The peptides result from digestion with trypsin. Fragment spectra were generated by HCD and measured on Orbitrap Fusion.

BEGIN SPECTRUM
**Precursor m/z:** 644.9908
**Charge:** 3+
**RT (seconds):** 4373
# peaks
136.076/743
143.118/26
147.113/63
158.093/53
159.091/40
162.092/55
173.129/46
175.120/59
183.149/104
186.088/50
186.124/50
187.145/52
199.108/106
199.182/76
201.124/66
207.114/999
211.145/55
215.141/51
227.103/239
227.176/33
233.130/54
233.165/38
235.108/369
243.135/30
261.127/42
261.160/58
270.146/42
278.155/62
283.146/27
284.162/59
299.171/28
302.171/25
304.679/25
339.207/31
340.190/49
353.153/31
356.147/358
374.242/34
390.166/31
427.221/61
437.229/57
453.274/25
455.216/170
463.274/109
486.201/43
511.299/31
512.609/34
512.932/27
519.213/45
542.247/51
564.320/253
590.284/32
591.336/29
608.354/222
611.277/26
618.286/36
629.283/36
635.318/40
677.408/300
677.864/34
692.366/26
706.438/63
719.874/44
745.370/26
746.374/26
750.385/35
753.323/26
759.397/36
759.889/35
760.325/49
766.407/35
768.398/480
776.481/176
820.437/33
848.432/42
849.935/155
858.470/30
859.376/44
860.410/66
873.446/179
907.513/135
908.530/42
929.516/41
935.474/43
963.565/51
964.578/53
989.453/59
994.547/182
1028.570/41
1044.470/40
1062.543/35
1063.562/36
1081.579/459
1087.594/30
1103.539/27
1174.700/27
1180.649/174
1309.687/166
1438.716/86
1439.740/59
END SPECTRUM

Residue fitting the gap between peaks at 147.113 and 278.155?
Observed difference: 131.042. Matching residue: methionine (M). Residue mass: 131.040.

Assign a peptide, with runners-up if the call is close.
1. SFYPEEVSSMVLTK(cam)MK | highly likely, 90%

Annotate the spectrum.
136.076: immonium Y, 147.113: y1, 187.145: internal-LT-28, 199.108: internal-PE-28, 207.114: a2, 215.141: internal-LT, 227.103: internal-PE, 235.108: b2, 261.127: y2-17, 278.155: y2, 339.207: y5(2+), 356.147: internal-PEE, 390.166: internal-YPE, 455.216: internal-PEEV, 463.274: y3, 519.213: internal-YPEE, 542.247: internal-PEEVS, 564.320: y4, 629.283: internal-PEEVSS, 677.408: y5, 719.874: y12(2+), 753.323: b6, 759.397: y13-18(2+), 759.889: y13-17(2+), 768.398: y13(2+), 776.481: y6, 849.935: y14(2+), 907.513: y7, 994.547: y8, 1063.562: y9-18, 1081.579: y9, 1180.649: y10, 1309.687: y11, 1438.716: y12

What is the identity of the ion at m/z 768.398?
The peak at m/z 768.398 comes from y13(2+), that is, the last 13 residues (PEEVSSMVLTKMK), charge 2+.